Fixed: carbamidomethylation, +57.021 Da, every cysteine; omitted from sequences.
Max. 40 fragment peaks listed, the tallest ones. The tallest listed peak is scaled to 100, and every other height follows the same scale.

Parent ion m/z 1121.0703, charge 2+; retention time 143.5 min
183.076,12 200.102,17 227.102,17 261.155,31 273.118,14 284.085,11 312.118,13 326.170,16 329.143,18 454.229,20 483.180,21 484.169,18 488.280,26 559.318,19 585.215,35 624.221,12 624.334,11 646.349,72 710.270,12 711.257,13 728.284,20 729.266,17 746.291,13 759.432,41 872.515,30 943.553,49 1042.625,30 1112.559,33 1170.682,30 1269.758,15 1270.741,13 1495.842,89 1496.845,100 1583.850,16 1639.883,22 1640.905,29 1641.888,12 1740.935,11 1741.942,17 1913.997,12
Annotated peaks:
  261.155 y2
  488.280 y4
  559.318 y5
  646.349 y6
  759.432 y7
  872.515 y8
  943.553 y9
  1042.625 y10
  1170.682 y11
  1269.758 y12
  1495.842 y14
  1639.883 y16
  1740.935 y17
  200.102 b2
  329.143 b3
  746.291 b8
  183.076 b2-NH3
  312.118 b3-NH3
  483.180 b5-H2O
  484.169 b5-NH3
  585.215 b6-NH3
  728.284 b8-H2O
  729.266 b8-NH3
  1112.559 p-NH3++
  227.102 internal-PE
  273.118 internal-SAN
  326.170 internal-PEV
  454.229 internal-PEVQ
  624.334 internal-PEVQVA
  1496.845 y14 iso1
  1741.942 y17 iso1
Plausible peptides: {"QAEGDTGSPEVQVALLSANINK": "99%"}
PTMs: none
Chemical formula: C94H157N27O36
Monoisotopic mass: 2240.1285 Da
Mass error: -1.1 ppm
Bonds covered: 15 of 21
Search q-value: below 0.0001
Source protein: Small ribosomal subunit protein uS15 (rpsO, Q9HV58)
Protein positions: 17-38

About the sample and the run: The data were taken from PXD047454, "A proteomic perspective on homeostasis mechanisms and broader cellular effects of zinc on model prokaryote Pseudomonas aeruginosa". The analysed material came from Pseudomonas aeruginosa PAO1. Proteins were digested with trypsin. Recorded on Q Exactive.